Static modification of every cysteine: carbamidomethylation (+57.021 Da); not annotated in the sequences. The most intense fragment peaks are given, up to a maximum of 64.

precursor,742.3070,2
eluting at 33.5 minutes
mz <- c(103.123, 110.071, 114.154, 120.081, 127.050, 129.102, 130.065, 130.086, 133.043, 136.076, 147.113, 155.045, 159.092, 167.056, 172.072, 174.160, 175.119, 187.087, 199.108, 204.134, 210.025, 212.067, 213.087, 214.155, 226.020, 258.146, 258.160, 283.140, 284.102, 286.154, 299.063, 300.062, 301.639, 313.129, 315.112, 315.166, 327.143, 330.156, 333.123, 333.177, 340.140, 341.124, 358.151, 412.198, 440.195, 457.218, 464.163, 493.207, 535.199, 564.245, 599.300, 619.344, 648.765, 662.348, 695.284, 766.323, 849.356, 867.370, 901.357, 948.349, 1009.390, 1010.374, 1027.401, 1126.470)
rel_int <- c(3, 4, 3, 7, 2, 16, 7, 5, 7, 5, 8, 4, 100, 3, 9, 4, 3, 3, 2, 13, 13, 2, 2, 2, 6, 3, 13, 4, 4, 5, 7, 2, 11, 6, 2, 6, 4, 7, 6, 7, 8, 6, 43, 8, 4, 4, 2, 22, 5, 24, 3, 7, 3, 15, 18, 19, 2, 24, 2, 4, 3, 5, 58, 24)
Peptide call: GNWVCTAMACEGK
Certainty: very high, 99%
Modified residues: only the fixed ones
Formula: C60H94N18O20S3
Monoisotopic mass: 1482.6054 Da
Precursor error: -4.0 ppm
Bond coverage: 11 of 12
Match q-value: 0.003
Order not fixed by the main ion series: G1-N2
Annotated peaks:
  129.102 y1-18
  130.086 y1-17
  133.043 immonium C(cam)
  147.113 y1
  155.045 b2-17
  159.092 immonium W
  172.072 b2
  204.134 y2
  258.160 internal WV-28
  286.154 internal WV
  315.112 internal CTA-18
  315.166 y3-18
  330.156 a3
  333.123 internal CTA
  333.177 y3
  340.140 b3-18
  341.124 b3-17
  358.151 b3
  440.195 b4-17
  457.218 b4
  464.163 internal CTAM
  493.207 y4
  564.245 y5
  695.284 y6
  766.323 y7
  849.356 y8-18
  867.370 y8
  1009.390 y9-18
  1010.374 y9-17
  1027.401 y9
  1126.470 y10

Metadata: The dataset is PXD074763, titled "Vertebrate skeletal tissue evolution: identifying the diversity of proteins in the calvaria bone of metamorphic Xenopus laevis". This sample is of Xenopus laevis origin. Experimental condition: material: calvaria bone (frontoparietal); time: stage NF60 (metamorphic tadpole). The digesting enzyme was trypsin. Fragmentation: HCD; instrument: Q Exactive HF-X.